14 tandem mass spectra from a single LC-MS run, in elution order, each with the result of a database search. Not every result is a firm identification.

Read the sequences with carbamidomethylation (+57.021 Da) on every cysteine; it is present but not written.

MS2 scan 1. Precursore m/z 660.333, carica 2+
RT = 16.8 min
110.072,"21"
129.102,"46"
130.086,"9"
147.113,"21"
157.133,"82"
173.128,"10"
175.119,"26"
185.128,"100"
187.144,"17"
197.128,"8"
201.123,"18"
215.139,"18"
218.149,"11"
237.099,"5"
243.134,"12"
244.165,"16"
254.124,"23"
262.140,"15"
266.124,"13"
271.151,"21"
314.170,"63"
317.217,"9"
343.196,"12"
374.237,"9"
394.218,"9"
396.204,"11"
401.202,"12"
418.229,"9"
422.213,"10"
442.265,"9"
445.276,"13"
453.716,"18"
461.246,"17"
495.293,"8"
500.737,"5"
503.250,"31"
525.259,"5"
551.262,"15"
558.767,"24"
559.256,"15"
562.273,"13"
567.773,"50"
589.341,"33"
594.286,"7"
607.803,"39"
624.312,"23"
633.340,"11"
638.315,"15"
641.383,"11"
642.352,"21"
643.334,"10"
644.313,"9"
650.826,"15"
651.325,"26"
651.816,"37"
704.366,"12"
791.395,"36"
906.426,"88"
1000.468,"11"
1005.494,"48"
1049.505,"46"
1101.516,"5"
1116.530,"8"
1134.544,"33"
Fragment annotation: 175.119 = y1 +R; 461.246 = y4 +TNA; 589.341 = y5 +K; 704.366 = y6 +D; 791.395 = y7 +S; 396.204 = y7^2; 906.426 = y8 +D; 453.716 = y8^2; 1005.494 = y9 +V; 503.250 = y9^2; 1134.544 = y10 +E; 567.773 = y10^2; 624.312 = y11^2 +L; 185.128 = b2 +AL; 314.170 = b3 +E; 1116.530 = y10-18; 558.767 = y10-18^2; 559.256 = y10-17^2; 157.133 = a2; 650.826 = prec-18^2; 651.325 = prec-17^2; 215.139 = int LE-28; 243.134 = int LE
Match: ALEVDSDKTNAR isolated at M+1
ID confidence: confident
Neutral mass: 1318.651 Da (M+1 peak)

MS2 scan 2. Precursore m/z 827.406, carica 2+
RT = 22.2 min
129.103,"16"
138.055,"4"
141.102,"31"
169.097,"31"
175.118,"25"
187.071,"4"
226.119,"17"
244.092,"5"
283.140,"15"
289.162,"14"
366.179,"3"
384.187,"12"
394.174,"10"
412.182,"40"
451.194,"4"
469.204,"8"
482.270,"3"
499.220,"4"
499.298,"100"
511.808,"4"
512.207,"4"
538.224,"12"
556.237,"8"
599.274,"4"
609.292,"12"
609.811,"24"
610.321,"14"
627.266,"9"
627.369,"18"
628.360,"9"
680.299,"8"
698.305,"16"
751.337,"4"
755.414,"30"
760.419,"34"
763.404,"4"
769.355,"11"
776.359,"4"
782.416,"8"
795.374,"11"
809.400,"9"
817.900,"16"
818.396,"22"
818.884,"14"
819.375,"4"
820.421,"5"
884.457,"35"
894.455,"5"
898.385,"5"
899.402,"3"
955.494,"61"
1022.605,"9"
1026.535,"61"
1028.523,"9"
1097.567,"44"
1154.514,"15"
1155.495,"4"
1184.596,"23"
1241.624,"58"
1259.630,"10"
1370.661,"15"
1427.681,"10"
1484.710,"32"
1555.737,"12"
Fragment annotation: 175.118 = y1 +R; 289.162 = y2 +N; 499.298 = y4 +PI; 755.414 = y6 +QQ; 884.457 = y7 +E; 955.494 = y8 +A; 1026.535 = y9 +A; 1097.567 = y10 +A; 1184.596 = y11 +S; 1241.624 = y12 +G; 1370.661 = y13 +E; 1427.681 = y14 +G; 1484.710 = y15 +G; 1555.737 = y16 +A; 169.097 = b2 +PA; 226.119 = b3 +G; 283.140 = b4 +G; 412.182 = b5 +E; 469.204 = b6 +G; 556.237 = b7 +S; 627.266 = b8 +A; 698.305 = b9 +A; 769.355 = b10 +A; 898.385 = b11 +E; 1154.514 = b13 +QQ; 482.270 = y4-17; 610.321 = y5-17; 394.174 = b5-18; 451.194 = b6-18; 538.224 = b7-18; 680.299 = b9-18; 751.337 = b10-18; 141.102 = a2; 384.187 = a5; 599.274 = a8; 817.900 = prec-18^2; 818.396 = prec-17^2; 187.071 = int GE; 244.092 = int GGE
Match: PAGGEGSAAAEQQPINR isolated at M+1
ID confidence: confident
Neutral mass: 1652.797 Da (M+1 peak)

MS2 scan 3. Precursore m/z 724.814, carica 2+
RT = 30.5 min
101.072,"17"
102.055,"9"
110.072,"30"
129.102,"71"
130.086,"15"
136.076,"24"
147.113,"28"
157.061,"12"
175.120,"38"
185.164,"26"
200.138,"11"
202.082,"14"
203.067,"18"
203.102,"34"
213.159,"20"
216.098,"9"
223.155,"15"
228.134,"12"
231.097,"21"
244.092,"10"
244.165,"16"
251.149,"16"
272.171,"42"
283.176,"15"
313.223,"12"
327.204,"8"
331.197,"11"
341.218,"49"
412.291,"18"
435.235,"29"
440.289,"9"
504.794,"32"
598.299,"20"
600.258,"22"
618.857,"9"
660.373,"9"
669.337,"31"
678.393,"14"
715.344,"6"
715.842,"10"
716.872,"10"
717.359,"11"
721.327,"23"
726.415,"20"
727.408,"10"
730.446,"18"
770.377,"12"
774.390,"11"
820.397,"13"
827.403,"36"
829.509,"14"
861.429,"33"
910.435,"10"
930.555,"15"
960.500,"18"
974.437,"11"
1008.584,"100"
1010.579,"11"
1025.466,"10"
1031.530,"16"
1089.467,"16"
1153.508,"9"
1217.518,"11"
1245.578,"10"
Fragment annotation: 175.120 = y1 +R; 272.171 = y2 +P; 435.235 = y3 +Y; 598.299 = y4 +Y; 669.337 = y5 +A; 770.377 = y6 +T; 827.403 = y7 +G; 974.437 = y8 +M(ox); 1089.467 = y9 +D; 1217.518 = y10 +Q; 231.097 = b2 +TE; 910.435 = y8-64; 1025.466 = y9-64; 600.258 = y10-18^2; 203.102 = a2; 101.072 = immonium Q; 102.055 = immonium E; 136.076 = immonium Y
Match: TEQDM(ox)GTAYYPR isolated at M+1
ID confidence: confident
Neutral mass: 1447.613 Da (M+1 peak)

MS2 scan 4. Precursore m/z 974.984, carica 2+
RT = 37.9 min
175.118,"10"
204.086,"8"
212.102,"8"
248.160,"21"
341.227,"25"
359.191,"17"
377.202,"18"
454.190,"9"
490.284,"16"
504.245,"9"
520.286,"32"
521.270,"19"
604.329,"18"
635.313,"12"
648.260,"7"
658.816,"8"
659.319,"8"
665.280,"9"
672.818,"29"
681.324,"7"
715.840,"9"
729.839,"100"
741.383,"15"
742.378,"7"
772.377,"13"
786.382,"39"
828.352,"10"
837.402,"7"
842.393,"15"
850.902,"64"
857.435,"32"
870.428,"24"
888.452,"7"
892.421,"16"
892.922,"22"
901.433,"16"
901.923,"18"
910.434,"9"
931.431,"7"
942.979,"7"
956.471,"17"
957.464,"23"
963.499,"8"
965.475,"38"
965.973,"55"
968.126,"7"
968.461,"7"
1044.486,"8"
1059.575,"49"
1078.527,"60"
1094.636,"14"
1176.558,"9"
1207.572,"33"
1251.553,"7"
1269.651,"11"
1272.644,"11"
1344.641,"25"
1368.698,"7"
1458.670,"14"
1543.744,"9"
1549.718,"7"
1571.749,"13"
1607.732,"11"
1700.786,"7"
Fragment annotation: 248.160 = y2 +TK; 377.202 = y3 +E; 490.284 = y4 +I; 604.329 = y5 +N; 741.383 = y6 +H; 870.428 = y7 +E; 1607.732 = y13; 341.227 = b3 +ALR; 963.499 = b8; 1078.527 = b9 +D; 1207.572 = b10 +E; 1344.641 = b11 +H; 672.818 = b11^2; 1458.670 = b12 +N; 729.839 = b12^2; 1571.749 = b13 +I; 786.382 = b13^2; 1700.786 = b14 +E; 850.902 = b14^2; 901.433 = b15^2 +T; 359.191 = y3-18; 842.393 = b14-17^2; 892.421 = b15-18^2; 892.922 = b15-17^2; 965.475 = prec-18^2; 965.973 = prec-17^2
Match: ALRPQSFYDEHNIETK isolated at M+1
ID confidence: confident
Neutral mass: 1947.953 Da (M+1 peak)

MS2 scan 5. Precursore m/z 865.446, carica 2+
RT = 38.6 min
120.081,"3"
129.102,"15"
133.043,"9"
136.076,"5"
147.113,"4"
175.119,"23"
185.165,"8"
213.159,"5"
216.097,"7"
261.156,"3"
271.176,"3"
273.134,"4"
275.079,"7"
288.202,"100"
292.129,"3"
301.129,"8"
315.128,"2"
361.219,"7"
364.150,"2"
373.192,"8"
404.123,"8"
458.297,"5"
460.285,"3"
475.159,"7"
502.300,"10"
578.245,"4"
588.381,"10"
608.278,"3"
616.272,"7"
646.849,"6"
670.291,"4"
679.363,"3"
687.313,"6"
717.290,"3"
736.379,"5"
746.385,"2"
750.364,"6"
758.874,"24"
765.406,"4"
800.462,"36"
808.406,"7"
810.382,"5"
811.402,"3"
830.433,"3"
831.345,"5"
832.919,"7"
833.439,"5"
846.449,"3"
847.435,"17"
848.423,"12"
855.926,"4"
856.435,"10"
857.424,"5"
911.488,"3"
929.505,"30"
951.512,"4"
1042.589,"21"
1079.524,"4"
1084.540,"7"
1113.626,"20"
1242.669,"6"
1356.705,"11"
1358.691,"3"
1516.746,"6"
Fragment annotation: 175.119 = y1 +R; 361.219 = y3 +SV; 460.285 = y4 +V; 588.381 = y5 +K; 800.462 = y7 +PD; 929.505 = y8 +E; 1042.589 = y9 +I; 1113.626 = y10 +A; 1242.669 = y11 +E; 1356.705 = y12 +N; 1516.746 = y13 +C; 758.874 = y13^2; 808.406 = y14^2 +V; 213.159 = b2 +IV; 373.192 = b3 +C; 616.272 = b5 +NE; 687.313 = b6 +A; 911.488 = y8-18; 750.364 = y13-17^2; 670.291 = b6-17; 185.165 = a2; 856.435 = prec-17^2; 275.079 = int CN; 315.128 = int NEA; 404.123 = int CNE; 475.159 = int CNEA; 133.043 = immonium C(cam)
Match: IVCNEAIEPDKVSVR isolated at M+1
ID confidence: fairly confident
Neutral mass: 1728.877 Da (M+1 peak)

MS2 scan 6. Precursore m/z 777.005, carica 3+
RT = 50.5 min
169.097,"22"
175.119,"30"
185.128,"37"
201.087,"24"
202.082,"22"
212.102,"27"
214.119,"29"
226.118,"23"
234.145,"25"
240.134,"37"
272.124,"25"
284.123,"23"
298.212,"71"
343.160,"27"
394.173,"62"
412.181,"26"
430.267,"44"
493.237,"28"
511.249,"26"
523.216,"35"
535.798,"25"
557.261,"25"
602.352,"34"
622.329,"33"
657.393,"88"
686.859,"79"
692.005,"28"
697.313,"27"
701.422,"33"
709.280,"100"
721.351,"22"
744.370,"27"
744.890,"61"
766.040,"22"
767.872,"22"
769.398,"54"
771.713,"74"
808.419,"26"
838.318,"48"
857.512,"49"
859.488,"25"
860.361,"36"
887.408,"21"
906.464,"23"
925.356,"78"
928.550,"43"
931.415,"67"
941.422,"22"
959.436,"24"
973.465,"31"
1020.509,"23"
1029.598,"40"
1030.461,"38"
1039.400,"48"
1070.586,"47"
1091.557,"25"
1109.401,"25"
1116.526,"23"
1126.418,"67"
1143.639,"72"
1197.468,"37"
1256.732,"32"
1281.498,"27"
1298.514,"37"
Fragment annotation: 234.145 = y2 +SK; 394.173 = y3 +C; 523.216 = y4 +E; 709.280 = y6 +GE; 838.318 = y7 +E; 925.356 = y8 +S; 1039.400 = y9 +N; 1126.418 = y10 +S; 1197.468 = y11 +A; 1298.514 = y12 +T; 226.118 = b3 +AGP; 412.181 = b5 +AD; 511.249 = b6 +V; 697.313 = b8 +GE; 931.415 = b10 +YA; 1109.401 = y10-17; 1281.498 = y12-17; 493.237 = b6-18; 272.124 = int DVG; 284.123 = int PAD; 343.160 = int ADVG
Match: AGPADVGEYAVTASNSEGEECSK isolated at M+1
ID confidence: confident
Neutral mass: 2327.993 Da (M+1 peak)

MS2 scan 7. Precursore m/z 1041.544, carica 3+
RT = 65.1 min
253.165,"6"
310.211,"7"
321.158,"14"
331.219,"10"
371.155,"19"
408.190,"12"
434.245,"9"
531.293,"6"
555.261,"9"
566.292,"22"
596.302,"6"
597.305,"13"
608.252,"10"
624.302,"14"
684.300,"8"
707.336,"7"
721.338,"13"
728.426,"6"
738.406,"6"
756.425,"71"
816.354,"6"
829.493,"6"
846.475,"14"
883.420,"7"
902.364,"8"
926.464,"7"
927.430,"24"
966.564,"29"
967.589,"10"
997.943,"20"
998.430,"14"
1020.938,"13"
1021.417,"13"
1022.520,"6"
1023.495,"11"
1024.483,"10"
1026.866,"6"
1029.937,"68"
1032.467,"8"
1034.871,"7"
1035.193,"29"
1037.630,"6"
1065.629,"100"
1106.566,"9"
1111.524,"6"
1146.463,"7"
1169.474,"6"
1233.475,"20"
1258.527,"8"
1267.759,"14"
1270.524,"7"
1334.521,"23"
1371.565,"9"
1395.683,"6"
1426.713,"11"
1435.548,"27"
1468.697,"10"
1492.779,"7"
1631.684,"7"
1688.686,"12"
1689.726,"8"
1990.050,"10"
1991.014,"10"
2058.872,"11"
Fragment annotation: 331.219 = y2 +RR; 531.293 = y4 +AE; 566.292 = y9^2; 927.430 = y15^2; 829.493 = b7; 1267.759 = b11; 1990.050 = b17; 1395.683 = b24^2; 1032.467 = y17-18^2; 253.165 = b2-17; 1034.871 = prec-18^3; 1035.193 = prec-17^3
Match: LRQFGVKPILDYSVEEDITQEEAERR isolated at M+2
ID confidence: tentative
Neutral mass: 3121.610 Da (M+2 peak)

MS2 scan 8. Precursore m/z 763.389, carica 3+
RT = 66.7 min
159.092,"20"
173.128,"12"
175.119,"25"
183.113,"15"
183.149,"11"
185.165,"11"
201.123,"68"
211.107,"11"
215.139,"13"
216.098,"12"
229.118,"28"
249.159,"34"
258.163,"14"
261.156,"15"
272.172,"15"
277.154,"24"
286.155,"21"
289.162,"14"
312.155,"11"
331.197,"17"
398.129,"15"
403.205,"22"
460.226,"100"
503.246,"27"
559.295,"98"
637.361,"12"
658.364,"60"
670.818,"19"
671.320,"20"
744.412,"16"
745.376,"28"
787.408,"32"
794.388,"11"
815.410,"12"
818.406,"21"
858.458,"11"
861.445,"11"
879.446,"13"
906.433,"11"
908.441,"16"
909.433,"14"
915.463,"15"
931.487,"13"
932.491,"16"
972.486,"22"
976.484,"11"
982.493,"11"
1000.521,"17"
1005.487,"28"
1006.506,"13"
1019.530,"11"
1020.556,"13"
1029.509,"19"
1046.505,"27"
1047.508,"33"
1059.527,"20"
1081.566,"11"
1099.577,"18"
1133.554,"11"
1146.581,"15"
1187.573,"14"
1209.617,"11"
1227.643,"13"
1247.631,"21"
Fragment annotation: 175.119 = y1 +R; 289.162 = y3 +GG; 403.205 = y5 +GG; 460.226 = y6 +G; 559.295 = y7 +V; 658.364 = y8 +V; 787.408 = y9 +E; 915.463 = y10 +Q; 972.486 = y11 +G; 1059.527 = y12 +S; 1187.573 = y13 +Q; 229.118 = b2 +EV; 1099.577 = b10; 1227.643 = b11 +Q; 211.107 = b2-18; 312.155 = b3-18; 982.493 = b9-18; 1081.566 = b10-18; 1209.617 = b11-18; 1047.508 = b22-18^2; 201.123 = a2; 216.098 = int QS
Match: EVTSAIVHYVQSGQEVVGGGGGR isolated at M+2
ID confidence: confident
Neutral mass: 2287.145 Da (M+2 peak)

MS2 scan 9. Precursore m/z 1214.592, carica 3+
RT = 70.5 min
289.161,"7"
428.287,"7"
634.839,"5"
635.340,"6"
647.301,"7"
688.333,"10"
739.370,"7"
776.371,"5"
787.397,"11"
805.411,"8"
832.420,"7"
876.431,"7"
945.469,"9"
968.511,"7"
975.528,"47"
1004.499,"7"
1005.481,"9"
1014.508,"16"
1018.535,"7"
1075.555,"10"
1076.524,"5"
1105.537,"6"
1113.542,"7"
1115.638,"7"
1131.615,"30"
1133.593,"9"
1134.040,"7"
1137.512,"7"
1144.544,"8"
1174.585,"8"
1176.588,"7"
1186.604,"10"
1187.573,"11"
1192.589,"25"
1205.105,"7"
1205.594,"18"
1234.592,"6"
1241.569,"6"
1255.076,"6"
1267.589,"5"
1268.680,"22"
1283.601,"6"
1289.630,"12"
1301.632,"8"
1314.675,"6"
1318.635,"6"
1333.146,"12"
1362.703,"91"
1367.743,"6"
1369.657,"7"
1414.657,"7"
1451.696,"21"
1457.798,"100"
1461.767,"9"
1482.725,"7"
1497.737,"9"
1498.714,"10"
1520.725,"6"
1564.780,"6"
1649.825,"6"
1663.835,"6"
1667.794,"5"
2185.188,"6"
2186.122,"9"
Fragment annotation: 289.161 = y3 +GGR; 975.528 = y9; 1131.615 = y11 +GV; 1268.680 = y12 +H; 634.839 = y12^2; 1367.743 = y13 +V; 1318.635 = y24^2; 1113.542 = y30^3; 739.370 = b7; 876.431 = b8 +H; 1004.499 = b9 +Q; 1174.585 = b11 +AV; 1289.630 = b12 +D; 1663.835 = b15 +FNI; 832.420 = b15^2; 1255.076 = b22^2; 1283.601 = b23^2 +G; 1333.146 = b24^2 +V; 1667.794 = b30-17^2; 1192.589 = prec-64^3; 635.340 = y12^2+i
Match: TISAQTHHQAVDFNIFEGM(ox)EVHGVPEYVVVGGR isolated at M+2
ID confidence: tentative
Alternative assignments: TISAQTHHQAVDFN(deam)IFEGM(ox)EVHGVPEYVVVGGR isolated at M+1 (doubtful)
Neutral mass: 3640.754 Da (M+2 peak)

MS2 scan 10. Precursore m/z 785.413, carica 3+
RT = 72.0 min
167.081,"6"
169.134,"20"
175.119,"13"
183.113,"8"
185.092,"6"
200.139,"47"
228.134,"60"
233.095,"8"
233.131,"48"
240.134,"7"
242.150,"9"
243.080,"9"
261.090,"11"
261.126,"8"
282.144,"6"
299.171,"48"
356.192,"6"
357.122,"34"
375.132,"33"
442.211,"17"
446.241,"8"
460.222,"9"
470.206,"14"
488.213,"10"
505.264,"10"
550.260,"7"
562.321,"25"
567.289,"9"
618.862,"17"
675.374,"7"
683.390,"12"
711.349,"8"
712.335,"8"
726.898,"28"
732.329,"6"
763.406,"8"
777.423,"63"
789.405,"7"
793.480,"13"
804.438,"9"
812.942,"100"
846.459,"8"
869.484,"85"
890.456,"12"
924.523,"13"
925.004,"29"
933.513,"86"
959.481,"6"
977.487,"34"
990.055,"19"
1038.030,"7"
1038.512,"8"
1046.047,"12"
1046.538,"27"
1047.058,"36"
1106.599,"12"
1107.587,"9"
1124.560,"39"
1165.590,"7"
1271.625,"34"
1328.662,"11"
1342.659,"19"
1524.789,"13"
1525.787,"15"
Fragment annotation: 793.480 = y6; 1165.590 = y9 +NEE; 1328.662 = y10 +Y; 1524.789 = y12 +PV; 1046.047 = y18^2; 261.126 = b2 +M(ox)I; 763.406 = b8-64; 233.131 = a2; 1525.787 = y12+i
Match: M(ox)IPANGLNPVYNEEPFVFRK isolated at M+3
ID confidence: doubtful
Alternative assignments: M(ox)IPAN(deam)GLNPVYNEEPFVFRK isolated at M+2 (doubtful)
Neutral mass: 2353.217 Da (M+3 peak)

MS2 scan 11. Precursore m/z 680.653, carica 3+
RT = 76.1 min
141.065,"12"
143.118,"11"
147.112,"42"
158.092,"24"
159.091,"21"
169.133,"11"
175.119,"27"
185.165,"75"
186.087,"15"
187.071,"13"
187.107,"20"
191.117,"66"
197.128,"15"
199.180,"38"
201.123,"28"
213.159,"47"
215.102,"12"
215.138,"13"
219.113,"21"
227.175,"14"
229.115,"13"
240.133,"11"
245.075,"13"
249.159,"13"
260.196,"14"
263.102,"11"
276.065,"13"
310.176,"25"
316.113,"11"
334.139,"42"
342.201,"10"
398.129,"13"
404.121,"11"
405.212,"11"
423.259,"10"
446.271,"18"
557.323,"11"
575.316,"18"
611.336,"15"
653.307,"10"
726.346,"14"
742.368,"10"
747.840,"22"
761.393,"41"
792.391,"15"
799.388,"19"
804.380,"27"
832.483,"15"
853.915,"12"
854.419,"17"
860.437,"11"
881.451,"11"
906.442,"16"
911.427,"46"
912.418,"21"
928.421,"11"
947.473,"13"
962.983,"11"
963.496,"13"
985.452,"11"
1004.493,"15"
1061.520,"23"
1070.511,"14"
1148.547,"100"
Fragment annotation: 147.112 = y1 +K; 310.176 = y2 +Y; 423.259 = y3 +I; 653.307 = y5 +DD; 747.840 = y12^2; 804.380 = y13^2 +L; 853.915 = y14^2 +V; 911.427 = y15^2 +D; 219.113 = b2 +AF; 334.139 = b3 +D; 191.117 = a2; 854.419 = y14^2+i
Match: AFDVLGFTQEEKDDIYK and a sodium ion in place of a proton (+21.982 Da), position not fixed by the fragments
ID confidence: fairly confident
Neutral mass: 2038.937 Da

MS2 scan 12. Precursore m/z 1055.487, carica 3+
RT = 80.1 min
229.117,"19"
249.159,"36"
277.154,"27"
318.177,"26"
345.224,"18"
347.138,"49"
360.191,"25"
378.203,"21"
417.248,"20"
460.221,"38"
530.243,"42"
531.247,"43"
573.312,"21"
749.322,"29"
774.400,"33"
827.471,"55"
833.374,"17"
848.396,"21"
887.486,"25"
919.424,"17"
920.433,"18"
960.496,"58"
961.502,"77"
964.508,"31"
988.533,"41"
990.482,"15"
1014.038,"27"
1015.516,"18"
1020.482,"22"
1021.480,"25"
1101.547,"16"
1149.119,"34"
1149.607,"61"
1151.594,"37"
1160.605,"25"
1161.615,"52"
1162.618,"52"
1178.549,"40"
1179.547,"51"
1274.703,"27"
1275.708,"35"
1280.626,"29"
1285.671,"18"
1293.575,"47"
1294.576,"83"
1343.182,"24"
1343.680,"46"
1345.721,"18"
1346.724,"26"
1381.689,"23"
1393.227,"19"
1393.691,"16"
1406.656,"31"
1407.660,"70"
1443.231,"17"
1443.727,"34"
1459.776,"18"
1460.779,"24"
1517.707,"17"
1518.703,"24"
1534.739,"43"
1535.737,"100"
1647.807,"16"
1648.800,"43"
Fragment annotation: 318.177 = y3 +NGK; 417.248 = y4 +V; 774.400 = y7 +DEI; 887.486 = y8 +I; 988.533 = y9 +T; 1151.594 = y10 +Y; 1280.626 = y11 +E; 1381.689 = y12 +T; 1015.516 = y17^2; 229.117 = b2 +DI
Match: DITCNTQQGDIKDEYTEYTIDEIVNGK isolated at M+2
ID confidence: leaning
Alternative assignments: DITCN(deam)TQQGDIKDEYTEYTIDEIVNGK isolated at M+1 (doubtful)
Neutral mass: 3163.439 Da (M+2 peak)

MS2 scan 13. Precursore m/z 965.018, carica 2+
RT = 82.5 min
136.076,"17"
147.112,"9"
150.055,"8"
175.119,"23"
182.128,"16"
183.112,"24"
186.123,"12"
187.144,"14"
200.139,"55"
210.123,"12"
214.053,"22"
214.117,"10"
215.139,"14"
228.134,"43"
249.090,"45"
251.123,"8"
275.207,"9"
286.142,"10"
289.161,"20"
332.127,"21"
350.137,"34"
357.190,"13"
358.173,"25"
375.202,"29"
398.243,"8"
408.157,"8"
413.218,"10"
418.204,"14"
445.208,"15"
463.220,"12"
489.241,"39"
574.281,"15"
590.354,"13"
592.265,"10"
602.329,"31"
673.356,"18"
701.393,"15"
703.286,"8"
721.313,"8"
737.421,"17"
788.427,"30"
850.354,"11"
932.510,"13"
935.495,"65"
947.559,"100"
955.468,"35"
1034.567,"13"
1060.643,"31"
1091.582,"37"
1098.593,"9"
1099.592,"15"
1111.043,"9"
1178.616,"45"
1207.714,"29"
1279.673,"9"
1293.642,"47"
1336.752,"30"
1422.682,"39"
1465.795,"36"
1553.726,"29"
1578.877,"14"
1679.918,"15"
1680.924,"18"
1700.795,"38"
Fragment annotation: 147.112 = y1 +K; 275.207 = y2 +K; 590.354 = y5 +SEV; 737.421 = y6 +F; 947.559 = y8 +PI; 1060.643 = y9 +L; 1207.714 = y10 +F; 1336.752 = y11 +E; 1465.795 = y12 +E; 1578.877 = y13 +L; 1679.918 = y14 +T; 249.090 = b2 +TM(ox); 350.137 = b3 +T; 463.220 = b4 +L; 592.265 = b5 +E; 721.313 = b6 +E; 286.142 = b3-64; 332.127 = b3-18; 445.208 = b4-18; 703.286 = b6-18; 850.354 = b7-18; 932.510 = prec-64^2; 673.356 = int PIFSEV; 1680.924 = y14+i
Match: TM(ox)TLEEFLPIFSEVKK isolated at M+1
ID confidence: confident
Neutral mass: 1928.021 Da (M+1 peak)

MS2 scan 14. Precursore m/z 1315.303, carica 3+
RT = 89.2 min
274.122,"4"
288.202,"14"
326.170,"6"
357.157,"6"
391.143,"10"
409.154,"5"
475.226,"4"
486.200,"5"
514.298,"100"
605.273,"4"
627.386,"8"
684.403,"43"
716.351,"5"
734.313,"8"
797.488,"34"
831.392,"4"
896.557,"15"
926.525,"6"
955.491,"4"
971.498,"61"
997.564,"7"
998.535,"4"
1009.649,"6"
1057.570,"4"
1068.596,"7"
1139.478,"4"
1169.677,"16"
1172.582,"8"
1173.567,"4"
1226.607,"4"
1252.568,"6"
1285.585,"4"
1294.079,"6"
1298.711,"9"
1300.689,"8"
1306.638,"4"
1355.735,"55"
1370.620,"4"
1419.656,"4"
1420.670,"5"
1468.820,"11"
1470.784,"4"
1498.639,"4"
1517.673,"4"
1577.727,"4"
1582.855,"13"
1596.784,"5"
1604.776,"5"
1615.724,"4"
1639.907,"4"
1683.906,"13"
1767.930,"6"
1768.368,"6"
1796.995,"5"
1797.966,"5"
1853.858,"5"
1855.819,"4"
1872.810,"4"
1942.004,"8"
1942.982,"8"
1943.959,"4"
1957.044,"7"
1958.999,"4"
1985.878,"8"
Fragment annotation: 288.202 = y2 +LR; 514.298 = y4 +PE; 627.386 = y5 +I; 684.403 = y6 +G; 797.488 = y7 +L; 896.557 = y8 +V; 1009.649 = y9 +L; 1169.677 = y10 +C; 1298.711 = y11 +E; 1355.735 = y12 +G; 1468.820 = y13 +L; 1582.855 = y14 +N; 1683.906 = y15 +T; 1796.995 = y16 +L; 1957.044 = y17 +C; 1604.776 = y28^2; 409.154 = b3 +FTC; 605.273 = b5 +PV; 734.313 = b6 +E; 1498.639 = b13; 1872.810 = b16 +TCL; 1985.878 = b17 +L; 1294.079 = b22^2; 391.143 = b3-18; 1285.585 = b22-17^2; 274.122 = int CL; 326.170 = int PVE; 357.157 = int CPV; 486.200 = int CPVE
Match: FTCPVEPSGQHEETCLLCLTNLGECLVLGIPELR isolated at M+2
ID confidence: confident
Neutral mass: 3942.887 Da (M+2 peak)

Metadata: Sample organism: Nasonia vitripennis. Proteolysis: trypsin. The mass spectrometer was Q Exactive HF.